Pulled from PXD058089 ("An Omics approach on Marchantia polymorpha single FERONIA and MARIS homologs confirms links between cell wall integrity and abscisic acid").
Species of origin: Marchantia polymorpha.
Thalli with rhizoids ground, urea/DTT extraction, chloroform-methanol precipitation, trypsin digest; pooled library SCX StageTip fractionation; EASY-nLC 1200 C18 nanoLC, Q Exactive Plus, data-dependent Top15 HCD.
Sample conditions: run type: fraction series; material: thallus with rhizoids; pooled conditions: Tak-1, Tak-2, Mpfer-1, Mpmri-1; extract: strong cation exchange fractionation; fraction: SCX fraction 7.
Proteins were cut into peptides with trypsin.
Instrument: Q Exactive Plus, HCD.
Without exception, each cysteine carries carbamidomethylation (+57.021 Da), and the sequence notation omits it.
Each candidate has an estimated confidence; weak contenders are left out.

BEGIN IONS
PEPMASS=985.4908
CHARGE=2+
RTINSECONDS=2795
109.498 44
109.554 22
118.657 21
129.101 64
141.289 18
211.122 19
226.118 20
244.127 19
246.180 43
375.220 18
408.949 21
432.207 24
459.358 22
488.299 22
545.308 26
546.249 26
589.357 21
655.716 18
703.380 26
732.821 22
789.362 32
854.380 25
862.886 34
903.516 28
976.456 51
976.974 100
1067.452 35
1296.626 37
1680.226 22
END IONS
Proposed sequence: TSDKNKDYDSINTLEVK (very high)
Monoisotopic mass: 1968.9640 Da
Precursor mass error: +1.5 ppm
Share of listed intensity explained: 63%
Cleavages seen: 9 of 16
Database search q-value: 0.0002
Protein match: C2 domain-containing protein (AXG93_879s1070, A0A176WS12)
Protein positions: 105-121
Species: Marchantia polymorpha
Order not fixed by the main ion series: T1-K4, Y8-D9, S10-N12, V16-K17
Ions assigned: {"129.101": "y1-H2O", "244.127": "int(DK)", "246.180": "y2", "375.220": "y3", "432.207": "b4", "488.299": "y4", "546.249": "b5", "589.357": "y5", "732.821": "b13-H2O^2+", "789.362": "b7", "854.380": "b15-NH3^2+", "862.886": "b15^2+", "903.516": "y8", "976.974": "prec-NH3^2+", "1067.452": "b9", "1296.626": "y11"}